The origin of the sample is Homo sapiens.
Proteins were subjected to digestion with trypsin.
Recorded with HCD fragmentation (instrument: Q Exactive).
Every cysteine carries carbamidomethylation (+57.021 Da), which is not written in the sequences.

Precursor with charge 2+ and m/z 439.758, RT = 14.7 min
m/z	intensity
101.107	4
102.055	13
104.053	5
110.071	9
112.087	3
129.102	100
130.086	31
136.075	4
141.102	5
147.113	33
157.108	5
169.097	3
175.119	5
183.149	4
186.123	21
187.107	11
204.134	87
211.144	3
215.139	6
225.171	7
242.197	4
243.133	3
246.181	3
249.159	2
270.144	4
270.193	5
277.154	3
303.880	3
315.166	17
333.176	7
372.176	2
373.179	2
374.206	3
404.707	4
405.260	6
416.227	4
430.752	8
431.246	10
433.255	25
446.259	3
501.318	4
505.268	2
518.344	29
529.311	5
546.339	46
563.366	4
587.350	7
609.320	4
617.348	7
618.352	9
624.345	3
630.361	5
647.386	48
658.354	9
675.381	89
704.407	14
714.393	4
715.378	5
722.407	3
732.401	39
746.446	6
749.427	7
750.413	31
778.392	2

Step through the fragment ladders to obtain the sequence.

Precursor record: m/z 439.758 | charge 2+ | neutral mass 877.501 Da.

Stepping through the y ions from the C-terminus, beginning from water plus a proton (19.018):
y1 147.113: +128.095 = K
y2 204.134: +57.021 = G
y3 333.176: +129.042 = E
y4 446.259: +113.083 = L/I
y5 609.320: +163.061 = Y
y6 722.407: +113.087 = L/I
Last y ion to whole peptide (MH+): 156.10 = R

b series read N-terminus first; origin at a proton (1.007):
b2 270.193: +269.186 = a mass that would fit L/I + R
b3 433.255: +163.062 = Y
b4 546.339: +113.084 = L/I
b5 675.381: +129.042 = E
b6 732.401: +57.020 = G
What remains between the final b ion and the whole peptide (MH+, less water)? 128.10 = K

The matching sequence is RIYLEGK, which has a calculated mass of 877.502 Da. The masses do not tell L from I, so that choice is not read from the ladders.

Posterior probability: 99%
Ion assignments: {"101.107": "imm K", "102.055": "imm E", "112.087": "imm R-NH3", "129.102": "y1-H2O", "130.086": "y1-NH3", "136.075": "imm Y", "147.113": "y1", "186.123": "y2-H2O", "187.107": "y2-NH3", "204.134": "y2", "215.139": "int. LE-CO", "242.197": "a2", "243.133": "int. LE", "249.159": "int. IY-CO", "270.193": "b2", "277.154": "int. IY", "315.166": "y3-H2O", "333.176": "y3", "405.260": "a3", "416.227": "b3-NH3", "430.752": "p-H2O^2", "431.246": "p-NH3^2", "433.255": "b3", "446.259": "y4", "518.344": "a4", "529.311": "b4-NH3", "546.339": "b4", "609.320": "y5", "647.386": "a5", "658.354": "b5-NH3", "675.381": "b5", "704.407": "a6", "714.393": "b6-H2O", "715.378": "b6-NH3", "722.407": "y6", "732.401": "b6"}